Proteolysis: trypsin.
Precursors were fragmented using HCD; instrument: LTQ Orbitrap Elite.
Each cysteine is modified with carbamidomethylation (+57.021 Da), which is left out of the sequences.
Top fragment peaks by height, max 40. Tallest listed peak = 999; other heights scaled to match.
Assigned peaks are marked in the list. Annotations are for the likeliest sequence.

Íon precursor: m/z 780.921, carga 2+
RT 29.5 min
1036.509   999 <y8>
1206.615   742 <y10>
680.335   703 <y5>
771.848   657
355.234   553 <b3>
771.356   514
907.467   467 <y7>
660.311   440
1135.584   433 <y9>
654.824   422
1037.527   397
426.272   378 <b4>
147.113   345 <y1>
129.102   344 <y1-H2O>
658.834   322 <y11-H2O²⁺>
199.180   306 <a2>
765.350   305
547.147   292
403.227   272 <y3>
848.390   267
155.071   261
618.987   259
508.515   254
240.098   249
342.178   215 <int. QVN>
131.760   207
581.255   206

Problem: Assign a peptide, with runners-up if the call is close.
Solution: LLQAVEQVNYQQK (confidence 0.99)

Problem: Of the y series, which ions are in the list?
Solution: y1, y3, y5, y7, y8, y9 and y10.

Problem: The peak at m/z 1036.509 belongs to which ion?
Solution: m/z 1036.509 represents y8, namely the last 8 residues (EQVNYQQK), charge 1+.

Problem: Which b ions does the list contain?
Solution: b3 and b4.

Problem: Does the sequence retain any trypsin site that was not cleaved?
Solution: Zero missed sites.